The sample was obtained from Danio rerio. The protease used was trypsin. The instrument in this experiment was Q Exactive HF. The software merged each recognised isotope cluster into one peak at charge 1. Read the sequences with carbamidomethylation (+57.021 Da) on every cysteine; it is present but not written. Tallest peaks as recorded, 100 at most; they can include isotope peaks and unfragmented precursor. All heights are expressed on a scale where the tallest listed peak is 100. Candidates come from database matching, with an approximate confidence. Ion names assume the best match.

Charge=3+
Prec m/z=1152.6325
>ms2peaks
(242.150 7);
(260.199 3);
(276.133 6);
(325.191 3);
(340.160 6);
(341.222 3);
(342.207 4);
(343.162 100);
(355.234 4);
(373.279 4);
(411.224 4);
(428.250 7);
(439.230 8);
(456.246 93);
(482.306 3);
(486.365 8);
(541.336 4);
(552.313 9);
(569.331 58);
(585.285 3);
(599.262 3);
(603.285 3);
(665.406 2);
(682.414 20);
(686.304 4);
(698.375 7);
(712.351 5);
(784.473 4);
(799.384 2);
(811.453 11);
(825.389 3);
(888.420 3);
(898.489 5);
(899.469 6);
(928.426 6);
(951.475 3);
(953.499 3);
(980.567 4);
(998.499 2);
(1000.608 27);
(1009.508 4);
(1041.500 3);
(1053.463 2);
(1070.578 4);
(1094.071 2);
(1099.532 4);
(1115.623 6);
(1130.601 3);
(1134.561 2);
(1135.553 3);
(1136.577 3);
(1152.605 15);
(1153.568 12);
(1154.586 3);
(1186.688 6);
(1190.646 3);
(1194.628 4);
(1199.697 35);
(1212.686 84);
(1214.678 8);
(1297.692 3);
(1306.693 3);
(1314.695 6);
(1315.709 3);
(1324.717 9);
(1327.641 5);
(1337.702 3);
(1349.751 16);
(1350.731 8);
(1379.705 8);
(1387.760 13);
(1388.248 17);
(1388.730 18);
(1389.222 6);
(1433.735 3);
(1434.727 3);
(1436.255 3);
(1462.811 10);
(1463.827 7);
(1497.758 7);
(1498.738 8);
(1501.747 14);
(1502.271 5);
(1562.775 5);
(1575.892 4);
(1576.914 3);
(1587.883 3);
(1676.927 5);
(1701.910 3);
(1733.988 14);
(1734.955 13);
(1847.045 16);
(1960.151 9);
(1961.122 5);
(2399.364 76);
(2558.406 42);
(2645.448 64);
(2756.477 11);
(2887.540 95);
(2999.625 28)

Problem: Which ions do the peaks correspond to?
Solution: 260.199 [y2]; 373.279 [y3]; 486.365 [y4]; 1000.608 [y9]; 1115.623 [y10]; 1212.686 [y11]; 1349.751 [y12]; 1462.811 [y13]; 1575.892 [y14]; 1676.927 [y15]; 1733.988 [y16]; 1847.045 [y17]; 1960.151 [y18]; 980.567 [y18(2+)]; 1199.697 [y22(2+)]; 2558.406 [y23]; 2645.448 [y24]; 1387.760 [y25(2+)]; 2887.540 [y26]; 343.162 [b3]; 456.246 [b4]; 569.331 [b5]; 682.414 [b6]; 811.453 [b7]; 898.489 [b8]; 1314.695 [y24-NH3(2+)]; 2756.477 [y25-H2O]; 552.313 [b5-NH3]; 1041.500 [b9-NH3]; 428.250 [a4]; 541.336 [a5]; 242.150 [internal-QI]; 340.160 [internal-PNQ]; 341.222 [internal-VQI]; 355.234 [internal-QII]; 439.230 [internal-PNQV]; 1463.827 [y13 iso1]

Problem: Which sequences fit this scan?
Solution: DVQIILESCPNQVILGTILHPN(+0.98)GNITELLLK [secure]

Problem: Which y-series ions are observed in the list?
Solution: y2, y3, y4, y9, y10, y11, y12, y13, y14, y15, y16, y17, y18, y22, y23, y24, y25 and y26.

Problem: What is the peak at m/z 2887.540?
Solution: m/z 2887.540: y26, the last 26 residues (LESCPNQVILGTILHPNGNITELLLK), charge 1+.

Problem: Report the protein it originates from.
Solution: Staphylococcal nuclease domain-containing protein 1 (snd1, Q7ZT42), residues 261 to 291.

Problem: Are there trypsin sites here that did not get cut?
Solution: Zero.